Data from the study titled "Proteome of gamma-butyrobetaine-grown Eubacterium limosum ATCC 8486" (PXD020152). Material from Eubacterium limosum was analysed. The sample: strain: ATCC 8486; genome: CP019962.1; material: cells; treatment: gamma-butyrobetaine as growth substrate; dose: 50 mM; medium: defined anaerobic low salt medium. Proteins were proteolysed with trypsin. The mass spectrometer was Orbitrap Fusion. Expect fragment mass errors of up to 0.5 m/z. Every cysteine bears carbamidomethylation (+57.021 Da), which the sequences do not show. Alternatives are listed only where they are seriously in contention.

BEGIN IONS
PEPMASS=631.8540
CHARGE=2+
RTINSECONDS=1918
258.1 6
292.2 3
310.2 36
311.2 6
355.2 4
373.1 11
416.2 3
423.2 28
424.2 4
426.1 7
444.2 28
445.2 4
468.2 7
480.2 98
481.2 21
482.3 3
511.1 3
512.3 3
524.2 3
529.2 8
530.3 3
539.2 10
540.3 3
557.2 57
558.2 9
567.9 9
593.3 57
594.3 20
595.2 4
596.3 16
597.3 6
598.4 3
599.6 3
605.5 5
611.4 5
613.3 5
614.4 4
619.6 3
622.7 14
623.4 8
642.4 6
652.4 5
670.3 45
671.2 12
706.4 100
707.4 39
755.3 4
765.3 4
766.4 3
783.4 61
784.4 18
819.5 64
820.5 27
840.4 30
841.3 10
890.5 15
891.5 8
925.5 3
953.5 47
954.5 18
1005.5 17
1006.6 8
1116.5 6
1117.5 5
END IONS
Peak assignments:
310.2 y(2) +YK
423.2 y(3) +I
480.2 y(4) +G
593.3 y(5) +I
706.4 y(6) +I
819.5 y(7) +I
890.5 y(8) +A
1005.5 y(9) +D
567.9 y(10)^2 +E
596.3 y(11)^2 +G
258.1 b(3) +AGE
373.1 b(4) +D
444.2 b(5) +A
557.2 b(6) +I
670.3 b(7) +I
783.4 b(8) +I
840.4 b(9) +G
953.5 b(10) +I
1116.5 b(11) +Y
355.2 b(4)-H2O
426.1 b(5)-H2O
539.2 b(6)-H2O
652.4 b(7)-H2O
765.3 b(8)-H2O
416.2 a(5)
529.2 a(6)
642.4 a(7)
925.5 a(10)
622.7 prec-H2O^2
424.2 y(3) M+1
445.2 b(5) M+1
481.2 y(4) M+1
540.3 b(6)-H2O M+1
558.2 b(6) M+1
594.3 y(5) M+1
671.2 b(7) M+1
707.4 y(6) M+1
766.4 b(8)-H2O M+1
784.4 b(8) M+1
820.5 y(7) M+1
841.3 b(9) M+1
891.5 y(8) M+1
954.5 b(10) M+1
1006.6 y(9) M+1
1117.5 b(11) M+1
Best hit: AGEDAIIIGIYK (confidence 99%)
Formula: C58H95N13O18
Calculated monoisotopic mass: 1261.6918 Da
Mass error: +1.3 ppm
Matched intensity: 93%
Bond coverage: 11 of 11
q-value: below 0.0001
Observed mass: 1261.693 Da
Stretches of unproven order: none